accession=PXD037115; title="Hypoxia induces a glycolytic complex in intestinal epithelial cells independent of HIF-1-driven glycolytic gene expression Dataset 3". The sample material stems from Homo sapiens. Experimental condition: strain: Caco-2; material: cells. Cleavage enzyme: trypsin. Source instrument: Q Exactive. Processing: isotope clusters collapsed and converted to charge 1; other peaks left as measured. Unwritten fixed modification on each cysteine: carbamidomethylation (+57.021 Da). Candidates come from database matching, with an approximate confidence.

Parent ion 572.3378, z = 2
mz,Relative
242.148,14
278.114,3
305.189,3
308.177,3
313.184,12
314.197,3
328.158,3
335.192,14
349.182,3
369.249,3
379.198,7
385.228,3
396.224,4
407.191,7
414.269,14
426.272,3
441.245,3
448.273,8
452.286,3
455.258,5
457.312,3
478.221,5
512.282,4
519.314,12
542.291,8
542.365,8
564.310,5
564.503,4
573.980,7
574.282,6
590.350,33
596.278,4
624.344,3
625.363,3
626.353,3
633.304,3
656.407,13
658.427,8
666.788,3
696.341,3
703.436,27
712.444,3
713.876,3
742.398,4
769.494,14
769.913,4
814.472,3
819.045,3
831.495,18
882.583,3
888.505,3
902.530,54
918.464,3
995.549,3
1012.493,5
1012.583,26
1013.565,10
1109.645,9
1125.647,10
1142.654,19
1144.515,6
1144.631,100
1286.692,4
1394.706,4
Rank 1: LQAQLAALSTK (prob. 0.99)
PTMs: none; Formula: C50H90N14O16; Monoisotopic mass: 1142.6659 Da; Precursor mass error: -4.3 ppm; Share of listed intensity explained: 41%; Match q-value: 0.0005; Protein: Golgin subfamily A member 3 (GOLGA3, Q08378); Protein positions: 438-448; Species: Homo sapiens; Order not fixed by the main ion series: L1-Q2, S9-K11
Peaks accounted for:
b2	242.148
b3	313.184
QAQ internal	328.158
y3	335.192
LAAL internal	369.249
b4	441.245
y4	448.273
y5	519.314
y6	590.350
b6	625.363
y7	703.436
y8-NH3	814.472
y8	831.495
y9	902.530
y10-H2O	1012.583
y10-NH3	1013.565